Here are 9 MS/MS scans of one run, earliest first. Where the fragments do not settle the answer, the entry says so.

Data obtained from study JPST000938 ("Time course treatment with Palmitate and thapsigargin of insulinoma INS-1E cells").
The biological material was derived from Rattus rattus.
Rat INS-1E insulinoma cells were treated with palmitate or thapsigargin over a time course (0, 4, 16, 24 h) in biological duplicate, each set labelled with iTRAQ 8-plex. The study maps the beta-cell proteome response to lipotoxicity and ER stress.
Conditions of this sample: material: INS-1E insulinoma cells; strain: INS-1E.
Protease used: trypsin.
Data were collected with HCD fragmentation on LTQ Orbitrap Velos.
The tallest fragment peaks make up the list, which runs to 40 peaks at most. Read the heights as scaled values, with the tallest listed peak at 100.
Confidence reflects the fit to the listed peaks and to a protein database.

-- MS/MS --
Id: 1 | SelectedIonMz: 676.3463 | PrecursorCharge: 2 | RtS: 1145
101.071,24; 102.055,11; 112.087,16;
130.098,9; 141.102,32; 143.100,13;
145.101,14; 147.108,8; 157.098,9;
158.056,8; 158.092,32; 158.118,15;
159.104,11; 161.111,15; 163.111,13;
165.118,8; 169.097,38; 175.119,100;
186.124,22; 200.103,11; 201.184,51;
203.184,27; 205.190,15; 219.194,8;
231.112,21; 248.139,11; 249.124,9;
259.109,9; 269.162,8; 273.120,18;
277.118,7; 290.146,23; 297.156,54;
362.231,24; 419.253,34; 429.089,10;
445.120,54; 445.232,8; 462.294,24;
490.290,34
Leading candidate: [iTRAQ8plex]-GGAPAQFEDR
Probability correct: 99%
Alternative assignments: n/a
Mass error: -4.0 ppm
Source protein: Death-inducer obliterator 1 (Dido1, A0A8I5ZXE0)
Order taken from the database: P4-E8
Ion assignments: 175.119 y1, 297.156 int(PAQ), 490.290 b3, 419.253 b2, 158.092 y1-17, 362.231 b1, 101.071 imm Q, 462.294 a3, 290.146 y2, 273.120 y2-17, 112.087 imm R-17, 102.055 imm E

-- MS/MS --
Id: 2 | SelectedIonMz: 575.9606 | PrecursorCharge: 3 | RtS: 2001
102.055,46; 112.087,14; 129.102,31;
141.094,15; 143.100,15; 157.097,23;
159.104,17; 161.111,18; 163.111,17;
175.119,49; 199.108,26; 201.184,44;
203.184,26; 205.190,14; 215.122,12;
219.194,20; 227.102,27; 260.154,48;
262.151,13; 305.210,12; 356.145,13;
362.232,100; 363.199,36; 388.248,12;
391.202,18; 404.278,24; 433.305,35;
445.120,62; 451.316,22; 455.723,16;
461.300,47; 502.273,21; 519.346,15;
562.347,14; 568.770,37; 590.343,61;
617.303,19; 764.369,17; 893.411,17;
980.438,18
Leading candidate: [iTRAQ8plex]-GVEPEEFDRTSR
Probability correct: 99%
Alternative assignments: n/a
Mass error: -2.1 ppm
Source protein: PHD finger protein 24 (Phf24, A0A8I6GMB9)
Order taken from the database: P4-E5, F7-D8
Ion assignments: 362.232 b1, 590.343 b3, 175.119 y1, 260.154 y4(2+), 461.300 b2, 102.055 imm E, 568.770 y9(2+), 363.199 y3, 433.305 a2, 227.102 int(EP), 199.108 int(EP-28), 502.273 y4-17, 617.303 y5-17, 391.202 y6(2+), 893.411 y7-17, 764.369 y6-17, 455.723 y7(2+), 112.087 imm R-17, 562.347 a3, 356.145 int(EPE), 262.151 y2, 305.210 whole tag

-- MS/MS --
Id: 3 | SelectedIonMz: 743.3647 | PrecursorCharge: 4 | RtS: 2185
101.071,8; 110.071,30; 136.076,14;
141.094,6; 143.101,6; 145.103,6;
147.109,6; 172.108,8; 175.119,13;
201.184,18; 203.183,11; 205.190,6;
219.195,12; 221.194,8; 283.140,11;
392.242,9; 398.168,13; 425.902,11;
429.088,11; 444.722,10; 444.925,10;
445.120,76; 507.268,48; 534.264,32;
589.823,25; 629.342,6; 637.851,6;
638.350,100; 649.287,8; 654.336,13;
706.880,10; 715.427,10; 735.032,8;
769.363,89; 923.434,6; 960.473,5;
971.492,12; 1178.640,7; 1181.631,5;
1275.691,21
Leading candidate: [iTRAQ8plex]-SDFDPGQDTYQHPPK[iTRAQ8plex]DSSGQR
Probability correct: 99%
Alternative assignments: n/a
Mass error: -2.3 ppm
Source protein: Aconitate hydratase, mitochondrial (Aco2, Q9ER34)
Order taken from the database: P5-G6, D8-Q11, P14-K15, S17-Q20
Ion assignments: 638.350 y9(2+), 769.363 b4, 507.268 b2, 534.264 y5, 110.071 imm H, 589.823 y8(2+), 1275.691 y9, 136.076 imm Y, 398.168 int(DPGQ), 175.119 y1, 654.336 b3, 425.902 y9(3+), 283.140 int(PGQ), 706.880 y10(2+), 392.242 b1, 649.287 y6, 101.071 imm Q, 1178.640 y8, 923.434 b6, 629.342 y9-18(2+), 960.473 y14(2+)

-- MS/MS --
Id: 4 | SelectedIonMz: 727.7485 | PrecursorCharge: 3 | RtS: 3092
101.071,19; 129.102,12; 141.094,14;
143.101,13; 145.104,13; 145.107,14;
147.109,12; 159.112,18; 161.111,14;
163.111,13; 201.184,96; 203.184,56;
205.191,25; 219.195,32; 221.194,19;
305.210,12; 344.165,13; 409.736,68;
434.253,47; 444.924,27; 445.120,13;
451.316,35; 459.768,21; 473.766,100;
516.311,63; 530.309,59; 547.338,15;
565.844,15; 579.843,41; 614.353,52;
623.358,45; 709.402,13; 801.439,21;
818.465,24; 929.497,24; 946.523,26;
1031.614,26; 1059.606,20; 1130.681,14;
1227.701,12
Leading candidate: [iTRAQ8plex]-ELRDQIVSVQEEK[iTRAQ8plex]
Probability correct: 99%
Alternative assignments: n/a
Mass error: -1.2 ppm
Source protein: Shootin-1 (Shtn1, A0MZ67)
Order taken from the database: R3-D4, V9-Q10
Ion assignments: 473.766 b5(2+), 409.736 b4(2+), 530.309 b6(2+), 614.353 b8-18(2+), 434.253 b1, 623.358 b8(2+), 579.843 b7(2+), 451.316 y1, 1031.614 a6, 946.523 b5, 929.497 b5-17, 818.465 b4, 801.439 b11(2+), 1059.606 b6, 101.071 imm Q, 547.338 b2, 709.402 y3, 305.210 whole tag, 1227.701 b8-18

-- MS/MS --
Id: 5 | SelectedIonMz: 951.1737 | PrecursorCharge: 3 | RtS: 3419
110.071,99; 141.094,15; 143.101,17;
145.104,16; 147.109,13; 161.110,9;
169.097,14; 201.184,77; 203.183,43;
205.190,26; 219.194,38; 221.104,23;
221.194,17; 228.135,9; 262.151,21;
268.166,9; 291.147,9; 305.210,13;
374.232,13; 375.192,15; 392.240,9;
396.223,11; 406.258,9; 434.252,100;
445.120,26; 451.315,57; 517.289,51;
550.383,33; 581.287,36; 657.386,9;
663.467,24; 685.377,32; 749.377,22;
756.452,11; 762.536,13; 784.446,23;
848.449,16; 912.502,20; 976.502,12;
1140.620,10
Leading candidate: [iTRAQ8plex]-EM[Oxidation]PAVQLDTQHM[Oxidation]GTDVVIVK[iTRAQ8plex]
Probability correct: 90%
Alternative assignments: n/a
Mass error: -3.1 ppm
Source protein: SPRY domain-containing protein 7 (Spryd7, Q5M7T2)
Order taken from the database: P3-A4, L7-V16
Ion assignments: 434.252 b1, 110.071 imm H, 451.315 y1, 517.289 b2-64, 581.287 b2, 550.383 y2, 685.377 b4-64, 663.467 y3, 784.446 b5-64, 749.377 b4, 912.502 b6-64, 848.449 b5, 169.097 int(PA), 305.210 whole tag, 762.536 y4, 976.502 b6, 396.223 int(PAVQ), 1140.620 b8-64, 406.258 a1, 268.166 int(PAV), 228.135 int(VQ)

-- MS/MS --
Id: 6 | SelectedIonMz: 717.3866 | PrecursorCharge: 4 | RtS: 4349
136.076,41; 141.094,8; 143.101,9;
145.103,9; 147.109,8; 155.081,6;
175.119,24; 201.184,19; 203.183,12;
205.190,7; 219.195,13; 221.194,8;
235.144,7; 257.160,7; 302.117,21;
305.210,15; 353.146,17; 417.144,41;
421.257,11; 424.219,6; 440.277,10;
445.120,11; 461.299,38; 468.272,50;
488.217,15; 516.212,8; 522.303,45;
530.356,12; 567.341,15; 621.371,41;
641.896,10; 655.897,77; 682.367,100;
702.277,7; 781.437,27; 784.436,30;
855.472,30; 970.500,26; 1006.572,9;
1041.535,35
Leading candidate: [iTRAQ8plex]-YVDVPK[iTRAQ8plex]PGM[Oxidation]DVADAYVTFVR
Probability correct: 99%
Alternative assignments: n/a
Mass error: -0.8 ppm
Source protein: Calcium-dependent secretion activator 1 (Cadps, Q62717)
Order taken from the database: P5-K6, P7-V11, F18-V19
Ion assignments: 682.367 b3, 655.897 b6(2+), 468.272 b1, 522.303 y4, 417.144 int(PGM[Oxidation]D), 136.076 imm Y, 621.371 y5, 1041.535 y9, 784.436 y6, 855.472 y7, 781.437 b4, 970.500 y8, 175.119 y1, 302.117 int(PGM[Oxidation]), 567.341 b2, 305.210 whole tag, 530.356 int(PK[iTRAQ8plex]), 421.257 y3, 440.277 a1, 516.212 int(PGM[Oxidation]DV), 257.160 y2-17, 155.081 int(PG)

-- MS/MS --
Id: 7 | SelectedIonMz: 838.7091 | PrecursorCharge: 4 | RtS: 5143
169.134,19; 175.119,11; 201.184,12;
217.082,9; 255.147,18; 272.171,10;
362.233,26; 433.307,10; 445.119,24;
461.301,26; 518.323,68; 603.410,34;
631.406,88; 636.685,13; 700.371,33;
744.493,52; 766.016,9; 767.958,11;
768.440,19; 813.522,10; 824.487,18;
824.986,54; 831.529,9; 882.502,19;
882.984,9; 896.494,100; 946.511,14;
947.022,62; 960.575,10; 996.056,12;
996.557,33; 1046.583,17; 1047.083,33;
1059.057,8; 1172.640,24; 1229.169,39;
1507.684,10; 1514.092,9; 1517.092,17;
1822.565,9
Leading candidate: [iTRAQ8plex]-GVGIISEGNETVEDIAARLNIPVSQVNPR
Probability correct: 99%
Alternative assignments: n/a
Mass error: -0.8 ppm
Order taken from the database: G8-E10, E13-D14, I15-I21, P22-V23, S24-N27
Ion assignments: 896.494 y8, 631.406 b4, 518.323 b3, 744.493 b5, 603.410 a4, 700.371 y6, 1047.083 y19(2+) 13C, 461.301 b2, 362.233 b1, 255.147 y2-17, 824.487 y15(2+), 1046.583 y19(2+), 946.511 y17(2+), 996.056 y18(2+), 175.119 y1, 272.171 y2, 433.307 a2, 960.575 b7, 813.522 b6-18, 831.529 b6, 217.082 int(SE)

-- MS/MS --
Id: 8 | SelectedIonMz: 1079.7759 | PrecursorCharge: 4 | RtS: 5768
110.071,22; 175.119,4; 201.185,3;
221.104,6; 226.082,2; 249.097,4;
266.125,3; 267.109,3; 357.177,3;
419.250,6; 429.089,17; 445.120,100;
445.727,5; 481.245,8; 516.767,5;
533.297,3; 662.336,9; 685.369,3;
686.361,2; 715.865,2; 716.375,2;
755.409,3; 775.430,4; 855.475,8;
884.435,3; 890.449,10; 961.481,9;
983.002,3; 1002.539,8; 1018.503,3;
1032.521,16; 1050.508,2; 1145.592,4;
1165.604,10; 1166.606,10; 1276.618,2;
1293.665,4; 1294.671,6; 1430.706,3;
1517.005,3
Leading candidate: [iTRAQ8plex]-NNEIDAAIENIEHM[Oxidation]LASENQTVEHQYFGLSYLFR
Probability correct: 90%
Alternative assignments: n/a
Mass error: -1.2 ppm
Source protein: Leucine-rich PPR motif-containing protein, mitochondrial (Lrpprc, Q5SGE0)
Order taken from the database: E9-H13, M14-E23, G28-L29, S30-F33
Ion assignments: 110.071 imm H, 1032.521 b7, 1166.606 y9 13C, 1165.604 y9, 890.449 b5, 662.336 b3, 961.481 b6, 855.475 y7, 1002.539 y8, 481.245 int(YFGL), 419.250 b1, 1145.592 b8, 249.097 int(EH-18), 775.430 b4, 175.119 y1, 1293.665 y10, 533.297 b2, 685.369 y5, 884.435 b13(2+), 266.125 int(HQ), 267.109 int(EH), 357.177 int(NEI), 1430.706 y11, 1276.618 y10-17, 686.361 y5 13C, 716.375 y11(2+) 13C, 715.865 y11(2+)

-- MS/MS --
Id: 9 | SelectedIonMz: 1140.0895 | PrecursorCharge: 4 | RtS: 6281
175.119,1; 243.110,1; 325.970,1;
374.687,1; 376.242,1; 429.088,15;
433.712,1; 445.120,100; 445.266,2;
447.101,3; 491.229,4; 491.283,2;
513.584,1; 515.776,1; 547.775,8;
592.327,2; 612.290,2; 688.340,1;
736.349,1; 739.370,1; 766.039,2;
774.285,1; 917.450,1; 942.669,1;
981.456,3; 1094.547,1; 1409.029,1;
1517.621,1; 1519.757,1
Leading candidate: [iTRAQ8plex]-ADTM[Oxidation]QNIESTIVELGSIFQQLAHM[Oxidation]VK[iTRAQ8plex]EQEETIQR
Probability correct: 60%
Alternative assignments: something else, probability 40%
Ion assignments: 981.456 b6, 491.283 b2, 592.327 b3, 739.370 b4, 1094.547 b7, 376.242 b1, 175.119 y1